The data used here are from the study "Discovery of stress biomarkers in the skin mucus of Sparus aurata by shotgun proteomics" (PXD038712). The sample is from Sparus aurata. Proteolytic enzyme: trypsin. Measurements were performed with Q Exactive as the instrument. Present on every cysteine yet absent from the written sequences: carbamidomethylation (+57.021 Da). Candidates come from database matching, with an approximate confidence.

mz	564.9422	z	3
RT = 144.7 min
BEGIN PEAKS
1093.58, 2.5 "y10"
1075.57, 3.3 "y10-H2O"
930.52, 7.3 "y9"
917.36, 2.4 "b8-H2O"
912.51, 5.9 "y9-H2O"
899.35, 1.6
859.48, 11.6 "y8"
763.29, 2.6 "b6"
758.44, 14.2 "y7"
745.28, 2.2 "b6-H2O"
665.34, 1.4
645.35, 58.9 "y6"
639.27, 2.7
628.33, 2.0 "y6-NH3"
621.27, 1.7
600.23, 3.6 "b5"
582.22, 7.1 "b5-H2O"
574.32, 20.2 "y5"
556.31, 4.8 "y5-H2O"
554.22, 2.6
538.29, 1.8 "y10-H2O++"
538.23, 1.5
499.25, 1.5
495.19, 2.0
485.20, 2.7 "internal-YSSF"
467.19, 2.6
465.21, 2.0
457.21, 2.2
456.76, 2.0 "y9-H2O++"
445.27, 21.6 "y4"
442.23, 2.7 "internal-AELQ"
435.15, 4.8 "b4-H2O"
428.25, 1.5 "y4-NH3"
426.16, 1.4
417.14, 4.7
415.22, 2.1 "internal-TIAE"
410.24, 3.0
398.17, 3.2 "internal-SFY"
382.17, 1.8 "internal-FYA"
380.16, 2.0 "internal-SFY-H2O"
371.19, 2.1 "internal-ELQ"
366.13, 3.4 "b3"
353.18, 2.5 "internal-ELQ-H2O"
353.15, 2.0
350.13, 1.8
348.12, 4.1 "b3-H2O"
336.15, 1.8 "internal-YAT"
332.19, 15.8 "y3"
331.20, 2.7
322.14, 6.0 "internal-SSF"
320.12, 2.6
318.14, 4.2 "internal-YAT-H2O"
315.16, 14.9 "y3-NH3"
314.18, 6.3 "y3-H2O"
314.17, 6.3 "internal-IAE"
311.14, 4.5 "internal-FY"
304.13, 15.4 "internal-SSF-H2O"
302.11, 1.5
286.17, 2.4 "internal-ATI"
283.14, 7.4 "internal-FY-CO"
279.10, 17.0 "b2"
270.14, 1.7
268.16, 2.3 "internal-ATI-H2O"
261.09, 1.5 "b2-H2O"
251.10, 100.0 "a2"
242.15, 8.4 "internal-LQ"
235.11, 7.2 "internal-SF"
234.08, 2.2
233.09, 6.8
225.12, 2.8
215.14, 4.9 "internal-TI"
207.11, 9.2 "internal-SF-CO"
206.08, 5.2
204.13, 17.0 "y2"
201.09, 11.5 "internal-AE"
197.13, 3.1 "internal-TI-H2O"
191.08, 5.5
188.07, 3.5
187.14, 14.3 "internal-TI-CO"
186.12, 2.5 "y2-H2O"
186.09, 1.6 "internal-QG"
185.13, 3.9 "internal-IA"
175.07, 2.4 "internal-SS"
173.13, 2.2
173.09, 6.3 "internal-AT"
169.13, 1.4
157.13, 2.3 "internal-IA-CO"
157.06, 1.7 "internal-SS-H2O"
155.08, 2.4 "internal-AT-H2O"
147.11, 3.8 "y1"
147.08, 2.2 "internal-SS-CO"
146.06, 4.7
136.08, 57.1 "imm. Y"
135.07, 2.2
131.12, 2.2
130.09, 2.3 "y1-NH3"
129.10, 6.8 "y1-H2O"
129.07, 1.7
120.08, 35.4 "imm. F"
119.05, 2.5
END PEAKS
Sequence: DYSSFYATIAELQGK
ID confidence: leaning, 75%
Also possible: none